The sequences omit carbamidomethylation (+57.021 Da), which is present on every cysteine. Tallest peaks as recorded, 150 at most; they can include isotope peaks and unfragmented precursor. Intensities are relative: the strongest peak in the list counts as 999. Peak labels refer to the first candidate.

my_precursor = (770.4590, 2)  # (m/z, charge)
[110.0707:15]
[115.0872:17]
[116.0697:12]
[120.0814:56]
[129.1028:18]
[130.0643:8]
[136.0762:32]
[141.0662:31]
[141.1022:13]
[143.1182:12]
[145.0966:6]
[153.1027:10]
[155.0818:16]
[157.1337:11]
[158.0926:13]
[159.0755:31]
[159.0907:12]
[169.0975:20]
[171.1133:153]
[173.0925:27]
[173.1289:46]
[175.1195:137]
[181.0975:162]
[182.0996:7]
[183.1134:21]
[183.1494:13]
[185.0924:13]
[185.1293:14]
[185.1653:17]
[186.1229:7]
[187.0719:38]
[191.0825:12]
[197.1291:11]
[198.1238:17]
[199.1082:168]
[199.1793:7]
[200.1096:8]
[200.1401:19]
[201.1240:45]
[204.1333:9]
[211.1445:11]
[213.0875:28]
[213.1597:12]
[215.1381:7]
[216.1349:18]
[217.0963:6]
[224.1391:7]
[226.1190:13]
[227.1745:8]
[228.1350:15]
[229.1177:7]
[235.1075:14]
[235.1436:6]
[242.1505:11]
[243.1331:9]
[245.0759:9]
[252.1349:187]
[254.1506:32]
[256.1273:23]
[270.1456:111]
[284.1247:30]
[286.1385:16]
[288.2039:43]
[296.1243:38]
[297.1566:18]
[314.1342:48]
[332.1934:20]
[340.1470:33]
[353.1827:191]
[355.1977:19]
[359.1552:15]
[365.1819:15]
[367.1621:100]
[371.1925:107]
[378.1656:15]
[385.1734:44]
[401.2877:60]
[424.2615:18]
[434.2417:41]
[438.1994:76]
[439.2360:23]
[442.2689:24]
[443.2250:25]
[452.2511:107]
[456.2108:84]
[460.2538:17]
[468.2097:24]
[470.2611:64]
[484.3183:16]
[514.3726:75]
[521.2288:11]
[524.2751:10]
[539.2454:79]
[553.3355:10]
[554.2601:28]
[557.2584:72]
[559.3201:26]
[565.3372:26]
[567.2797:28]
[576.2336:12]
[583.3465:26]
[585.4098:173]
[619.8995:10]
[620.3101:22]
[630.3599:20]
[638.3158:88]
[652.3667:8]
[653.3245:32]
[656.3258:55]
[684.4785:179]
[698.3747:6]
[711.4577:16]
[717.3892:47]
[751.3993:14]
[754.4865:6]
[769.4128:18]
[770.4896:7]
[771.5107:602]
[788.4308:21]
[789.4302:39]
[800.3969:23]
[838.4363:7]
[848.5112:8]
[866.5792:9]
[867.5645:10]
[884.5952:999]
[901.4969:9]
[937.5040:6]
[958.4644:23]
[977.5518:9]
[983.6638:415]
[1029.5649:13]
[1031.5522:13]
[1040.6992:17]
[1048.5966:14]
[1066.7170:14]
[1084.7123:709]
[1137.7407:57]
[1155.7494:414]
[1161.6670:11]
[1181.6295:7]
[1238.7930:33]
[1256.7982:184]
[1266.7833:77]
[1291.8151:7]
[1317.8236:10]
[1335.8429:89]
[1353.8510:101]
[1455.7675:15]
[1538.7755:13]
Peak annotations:
m/z 175.1195: y1 +R
m/z 288.2039: y2 +L
m/z 401.2877: y3 +L
m/z 514.3726: y4 +L
m/z 585.4098: y5 +A
m/z 684.4785: y6 +V
m/z 884.5952: y8 +LS
m/z 983.6638: y9 +V
m/z 1084.7123: y10 +T
m/z 1155.7494: y11 +A
m/z 1256.7982: y12 +T
m/z 1353.8510: y13 +P
m/z 187.0719: b2 +AD
m/z 284.1247: b3 +P
m/z 385.1734: b4 +T
m/z 456.2108: b5 +A
m/z 557.2584: b6 +T
m/z 656.3258: b7 +V
m/z 158.0926: y1-NH3
m/z 754.4865: y7-NH3
m/z 866.5792: y8-H2O
m/z 867.5645: y8-NH3
m/z 1137.7407: y11-H2O
m/z 1238.7930: y12-H2O
m/z 619.8995: y12-H2O^2
m/z 1335.8429: y13-H2O
m/z 367.1621: b4-H2O
m/z 438.1994: b5-H2O
m/z 539.2454: b6-H2O
m/z 638.3158: b7-H2O
m/z 751.3993: b8-H2O
m/z 838.4363: b9-H2O
m/z 937.5040: b10-H2O
m/z 159.0755: a2
m/z 256.1273: a3
m/z 143.1182: internal VA-CO
m/z 145.0966: internal TA-CO
m/z 155.0818: internal TA-H2O
m/z 157.1337: internal AL-CO
m/z 171.1133: internal VA
m/z 173.0925: internal TA
m/z 173.1289: internal TV-CO
m/z 181.0975: internal PT-H2O
m/z 183.1134: internal TV-H2O
m/z 185.0924: internal DP-CO
m/z 185.1293: internal AL
m/z 185.1653: internal VL-CO
m/z 199.1082: internal PT
m/z 199.1793: internal LL-CO
m/z 201.1240: internal TV
m/z 213.0875: internal DP
m/z 213.1597: internal VL
m/z 227.1745: internal LL
m/z 252.1349: internal PTA-H2O
m/z 270.1456: internal PTA
m/z 296.1243: internal DPT-H2O
m/z 314.1342: internal DPT
m/z 371.1925: internal PTAT
m/z 470.2611: internal PTATV
m/z 583.3465: internal PTATVL
m/z 182.0996: internal PT-H2O iso1
m/z 200.1096: internal PT iso1
Potential peptides:
1. ADPTATVLSVALLLR - 0.99
Modifications: none
Molecular formula: C69H122N18O21
Calculated monoisotopic mass: 1538.9032 Da
Mass error: +0.2 ppm
Backbone bonds with an ion: 12 of 14
Protein match: 3-isopropylmalate dehydrogenase (leuB, A0ABY3Z2S9)
Precursor neutral mass: 1538.903 Da

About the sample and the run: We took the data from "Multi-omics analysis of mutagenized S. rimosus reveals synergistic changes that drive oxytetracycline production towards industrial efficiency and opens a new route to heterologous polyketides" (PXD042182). Species of origin: Streptomyces rimosus subsp. rimosus. Recorded for this sample: material: cells. Proteolytic enzyme: trypsin. The spectra were recorded on Q Exactive HF. Fragment peaks have been charge-reduced to 1+ wherever their charge could be determined.